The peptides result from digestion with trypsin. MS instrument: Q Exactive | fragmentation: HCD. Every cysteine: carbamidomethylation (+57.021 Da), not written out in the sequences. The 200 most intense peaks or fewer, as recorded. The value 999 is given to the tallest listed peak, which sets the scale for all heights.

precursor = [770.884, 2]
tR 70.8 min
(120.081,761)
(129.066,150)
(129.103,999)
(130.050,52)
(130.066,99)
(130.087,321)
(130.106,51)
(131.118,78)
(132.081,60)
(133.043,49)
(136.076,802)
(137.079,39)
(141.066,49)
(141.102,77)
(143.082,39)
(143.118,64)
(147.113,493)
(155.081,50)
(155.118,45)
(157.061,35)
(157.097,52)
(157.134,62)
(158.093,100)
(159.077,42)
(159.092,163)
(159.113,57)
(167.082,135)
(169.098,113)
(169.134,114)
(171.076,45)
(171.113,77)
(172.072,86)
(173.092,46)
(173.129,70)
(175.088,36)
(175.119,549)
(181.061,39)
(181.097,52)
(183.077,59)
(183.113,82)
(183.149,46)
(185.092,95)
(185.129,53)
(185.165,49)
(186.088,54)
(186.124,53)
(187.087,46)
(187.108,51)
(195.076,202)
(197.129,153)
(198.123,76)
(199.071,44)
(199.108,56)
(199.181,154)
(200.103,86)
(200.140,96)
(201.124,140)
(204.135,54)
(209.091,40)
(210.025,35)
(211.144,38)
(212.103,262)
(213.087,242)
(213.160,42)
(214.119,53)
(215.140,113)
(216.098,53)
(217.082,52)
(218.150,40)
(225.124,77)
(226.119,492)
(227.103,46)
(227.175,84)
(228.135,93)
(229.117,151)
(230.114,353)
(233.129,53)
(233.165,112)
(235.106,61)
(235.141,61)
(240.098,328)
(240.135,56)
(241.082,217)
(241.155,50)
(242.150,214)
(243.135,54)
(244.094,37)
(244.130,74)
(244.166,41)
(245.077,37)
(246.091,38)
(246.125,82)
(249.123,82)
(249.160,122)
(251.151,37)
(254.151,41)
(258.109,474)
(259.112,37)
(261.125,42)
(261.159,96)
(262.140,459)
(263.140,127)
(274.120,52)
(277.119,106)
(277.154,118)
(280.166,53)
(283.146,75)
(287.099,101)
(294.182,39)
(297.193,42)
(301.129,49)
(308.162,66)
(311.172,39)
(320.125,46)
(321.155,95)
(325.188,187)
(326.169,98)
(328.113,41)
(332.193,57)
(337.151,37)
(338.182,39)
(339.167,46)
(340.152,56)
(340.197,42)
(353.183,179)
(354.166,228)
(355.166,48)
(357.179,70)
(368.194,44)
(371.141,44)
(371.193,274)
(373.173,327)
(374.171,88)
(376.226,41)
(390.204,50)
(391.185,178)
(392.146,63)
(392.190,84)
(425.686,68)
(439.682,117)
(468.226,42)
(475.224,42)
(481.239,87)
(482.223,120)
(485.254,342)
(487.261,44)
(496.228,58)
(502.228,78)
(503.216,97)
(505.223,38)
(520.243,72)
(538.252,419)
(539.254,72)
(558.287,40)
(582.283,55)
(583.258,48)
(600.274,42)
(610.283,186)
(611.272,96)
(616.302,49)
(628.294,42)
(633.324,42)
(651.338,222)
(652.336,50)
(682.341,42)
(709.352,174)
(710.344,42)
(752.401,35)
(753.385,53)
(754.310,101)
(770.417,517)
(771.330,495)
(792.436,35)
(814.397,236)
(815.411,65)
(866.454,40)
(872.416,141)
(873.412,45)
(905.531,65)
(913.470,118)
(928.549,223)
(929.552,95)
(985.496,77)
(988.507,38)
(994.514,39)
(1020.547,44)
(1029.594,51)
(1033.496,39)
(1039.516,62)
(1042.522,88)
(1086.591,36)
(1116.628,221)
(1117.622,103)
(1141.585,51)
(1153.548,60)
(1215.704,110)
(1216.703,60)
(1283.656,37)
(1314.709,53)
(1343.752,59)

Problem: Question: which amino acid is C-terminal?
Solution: K (lysine).

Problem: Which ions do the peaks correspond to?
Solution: 147.113 (y(1) +K), 262.140 (y(2) +D), 391.185 (y(3) +E), 538.252 (y(4) +F), 651.338 (y(5) +L), 814.397 (y(6) +Y), 913.470 (y(7) +V), 1042.522 (y(8) +E), 1283.656 (y(10) +LQ), 258.109 (b(2) +QE), 371.193 (b(3) +L), 628.294 (b(5) +QE), 129.103 (y(1)-H2O), 130.087 (y(1)-NH3), 244.130 (y(2)-H2O), 373.173 (y(3)-H2O), 520.243 (y(4)-H2O), 633.324 (y(5)-H2O), 1153.548 (y(9)-NH3), 240.098 (b(2)-H2O), 241.082 (b(2)-NH3), 353.183 (b(3)-H2O), 354.166 (b(3)-NH3), 481.239 (b(4)-H2O), 482.223 (b(4)-NH3), 610.283 (b(5)-H2O), 611.272 (b(5)-NH3), 709.352 (b(6)-H2O), 710.344 (b(6)-NH3), 872.416 (b(7)-H2O), 985.496 (b(8)-H2O), 230.114 (a(2)), 201.124 (internal EV-CO), 215.140 (internal EL-CO), 217.082 (internal ED-CO), 225.124 (internal EL-H2O), 229.117 (internal EV), 233.165 (internal LF-CO), 242.150 (internal LQ), 243.135 (internal EL), 245.077 (internal ED), 249.123 (internal FE-CO), 249.160 (internal YL-CO), 261.159 (internal LF), 263.140 (internal VY), 277.119 (internal FE), 277.154 (internal YL), 339.167 (internal QEV-H2O), 357.179 (internal QEV), 376.226 (internal VYL), 390.204 (internal LFE), 392.146 (internal FED), 120.081 (imm F), 136.076 (imm Y), 137.079 (imm Y iso1), 259.112 (b(2) iso1), 355.166 (b(3)-NH3 iso1), 392.190 (y(3) iso1), 539.254 (y(4) iso1), 652.336 (y(5) iso1), 873.412 (b(7)-H2O iso1)

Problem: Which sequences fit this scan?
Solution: QELQEVYLFEDK
Assignment confidence: 99%

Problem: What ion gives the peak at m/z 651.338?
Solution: m/z 651.338 is due to y(5), that is, the last 5 residues (LFEDK), charge 1+.

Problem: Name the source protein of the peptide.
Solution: Peptidase S9 prolyl oligopeptidase catalytic domain-containing protein (TDE_0100, Q73RI8), residues 368 to 379.